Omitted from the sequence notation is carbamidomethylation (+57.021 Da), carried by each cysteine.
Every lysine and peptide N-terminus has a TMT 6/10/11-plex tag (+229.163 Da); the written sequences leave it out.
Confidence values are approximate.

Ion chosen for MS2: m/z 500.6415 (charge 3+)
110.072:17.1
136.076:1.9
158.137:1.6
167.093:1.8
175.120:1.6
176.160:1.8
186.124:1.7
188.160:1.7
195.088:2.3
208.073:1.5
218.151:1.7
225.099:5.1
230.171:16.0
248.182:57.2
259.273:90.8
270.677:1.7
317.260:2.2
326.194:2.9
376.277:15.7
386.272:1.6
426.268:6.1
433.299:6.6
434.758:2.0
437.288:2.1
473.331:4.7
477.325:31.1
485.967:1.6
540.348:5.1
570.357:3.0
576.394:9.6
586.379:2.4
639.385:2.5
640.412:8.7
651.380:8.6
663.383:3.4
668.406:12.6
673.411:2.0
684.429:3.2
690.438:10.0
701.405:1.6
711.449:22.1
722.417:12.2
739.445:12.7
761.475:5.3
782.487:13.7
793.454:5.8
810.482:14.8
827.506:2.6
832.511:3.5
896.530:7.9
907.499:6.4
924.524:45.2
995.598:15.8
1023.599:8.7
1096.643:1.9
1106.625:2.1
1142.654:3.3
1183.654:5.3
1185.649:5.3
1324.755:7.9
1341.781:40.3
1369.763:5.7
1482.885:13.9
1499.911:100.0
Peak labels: 376.28 y1 +K, 477.33 y2 +T, 576.39 y3 +V, 690.44 y4 +N, 761.48 y5 +A, 832.51 y6 +A, 386.27 b1 +R, 540.35 b3 +GP, 270.68 b3²⁺, 668.41 b4 +Q, 739.45 b5 +A, 810.48 b6 +A, 924.52 b7 +N, 1023.60 b8 +V, 673.41 y4-NH3, 1096.64 y9-H2O, 426.27 b2-NH3, 651.38 b4-NH3, 326.19 b4-NH3²⁺, 722.42 b5-NH3, 793.45 b6-NH3, 907.50 b7-NH3, 1106.63 b9-H2O, 640.41 a4, 711.45 a5, 782.49 a6, 896.53 a7, 995.60 a8, 1499.91 parent, 230.17 intact tag
Rank 1: RGPQAANVTK
Confidence in the match: 99%
Modified residues: only the fixed ones | Chemical formula: C59[13C]8H116N18[15N]2O18 | Bond coverage: 8 of 9 | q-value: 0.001 | Protein's organism: Bacillus subtilis | Observed mass: 1498.903 Da | Termini: one end was not made by the enzyme | Order taken from the database: G2-P3

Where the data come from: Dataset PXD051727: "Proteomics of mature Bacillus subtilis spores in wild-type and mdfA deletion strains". Derived from Bacillus subtilis PY79. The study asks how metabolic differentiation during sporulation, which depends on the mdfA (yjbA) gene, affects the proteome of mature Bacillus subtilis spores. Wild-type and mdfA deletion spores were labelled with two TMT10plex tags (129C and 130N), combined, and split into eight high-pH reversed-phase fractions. Proteolysis was carried out with trypsin. Instrument | Orbitrap Fusion.